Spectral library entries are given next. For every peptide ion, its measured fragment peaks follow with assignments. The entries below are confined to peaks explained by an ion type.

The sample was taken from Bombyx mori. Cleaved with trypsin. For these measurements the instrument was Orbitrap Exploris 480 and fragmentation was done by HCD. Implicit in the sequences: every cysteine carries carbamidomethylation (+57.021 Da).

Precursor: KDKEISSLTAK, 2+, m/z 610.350
129.1026 100 y_1-H2O
130.0866 20 y_1-NH3
147.1132 39 y_1
218.1505 25 y_2
226.1191 14 b_2-H2O
244.1299 19 b_2
319.2003 13 y_3
372.2274 8 b_3
483.2603 8 b_4-H2O
488.7906 12 y_9(2+)
501.2696 6 b_4
546.3046 8 y_10(2+)
601.3492 17 precursor-H2O(2+)
601.8423 24 precursor-NH3(2+)
606.3474 25 y_6
614.3559 8 b_5
719.4330 25 y_7
788.4197 5 b_7
830.4690 6 y_8-H2O
848.4747 28 y_8
901.4994 8 b_8
976.5717 24 y_9
1002.5501 9 b_9
1073.5924 13 b_10
1091.5991 36 y_10
Conf.: secure

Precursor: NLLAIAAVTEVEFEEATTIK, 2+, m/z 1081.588
200.1400 61 a_2
201.1240 26 int. VT
228.1351 76 b_2
341.2202 99 b_3
412.2568 100 b_4
462.2946 17 y_4
525.3420 19 b_5
533.3359 20 y_5
596.3801 18 b_6
650.3951 21 b_7-NH3
662.3771 19 y_6
667.4189 15 b_7
791.4178 15 y_7
938.4893 28 y_8
1067.5330 29 y_9
1166.5999 30 y_10
1295.6407 28 y_11
1396.6899 83 y_12
1495.7588 46 y_13
1566.7986 55 y_14
1637.8347 69 y_15
1750.9186 23 y_16
1821.9596 19 y_17
Conf.: secure

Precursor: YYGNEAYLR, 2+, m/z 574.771
136.0760 100 immonium Y
175.1195 13 y_1
244.0936 3 int. NE
288.2031 7 y_2
299.1397 29 a_2
327.1323 3 b_2
451.2675 3 y_3
522.3052 10 y_4
651.3474 5 y_5
765.3914 6 y_6
805.3881 4 y_7-NH3
822.4124 55 y_7
985.4772 17 y_8
Conf.: secure

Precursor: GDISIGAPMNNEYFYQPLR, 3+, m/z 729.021
175.1193 44 y_1
343.1447 24 int. PMN
355.1616 55 b_4-H2O
360.1380 22 int. MNN
368.2321 20 y_3-NH3
373.1723 22 b_4
385.2573 84 y_3
513.3162 34 y_4
586.2289 31 int. PMNNE
676.3804 88 y_5
786.3683 23 y_12(2+)
823.4490 100 y_6
986.5119 94 y_7
1115.5504 25 y_8
1229.6068 22 y_9
1343.6489 30 y_10
Conf.: secure